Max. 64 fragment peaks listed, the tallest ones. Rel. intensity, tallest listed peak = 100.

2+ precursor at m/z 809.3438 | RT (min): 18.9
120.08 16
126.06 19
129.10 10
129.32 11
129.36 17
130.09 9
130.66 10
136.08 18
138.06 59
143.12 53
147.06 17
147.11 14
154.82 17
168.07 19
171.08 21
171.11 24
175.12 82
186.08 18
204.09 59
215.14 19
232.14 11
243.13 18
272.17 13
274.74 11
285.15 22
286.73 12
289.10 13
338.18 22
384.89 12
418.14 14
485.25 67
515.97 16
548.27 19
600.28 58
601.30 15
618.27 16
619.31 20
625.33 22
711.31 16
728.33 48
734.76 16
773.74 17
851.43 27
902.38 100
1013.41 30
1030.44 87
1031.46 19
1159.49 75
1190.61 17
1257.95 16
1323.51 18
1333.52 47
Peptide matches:
1. GLNC[Propionamide]EQC[Propionamide]QDFYR, 99%
Mods: propionamide on C4 and propionamide on C7
Formula: C67H100N20O23S2
Theoretical neutral mass: 1616.6712 Da
Error: +1.2 ppm
Matched intensity: 55%
Cleavages seen: 10 of 11
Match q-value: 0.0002
Measured neutral mass: 1616.673 Da
Peaks accounted for: 120.08 immonium F, 136.08 immonium Y, 143.12 a2, 171.11 b2, 175.12 y1, 285.15 b3, 289.10 int(NC[Propionamide]), 338.18 y2, 418.14 int(NC[Propionamide]E), 485.25 y3, 600.28 y4, 711.31 y5-NH3, 728.33 y5, 902.38 y6, 1013.41 y7-NH3, 1030.44 y7, 1159.49 y8, 1333.52 y9

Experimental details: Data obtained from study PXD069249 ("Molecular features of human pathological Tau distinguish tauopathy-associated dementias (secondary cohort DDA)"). Sample: Homo sapiens. Conditions of this sample: material: brain tissue, Brodmann area 39; extract: sarkosyl-insoluble fraction; clinical group: progressive supranuclear palsy. The proteins were cleaved with trypsin. Instrument: Q Exactive HF, HCD.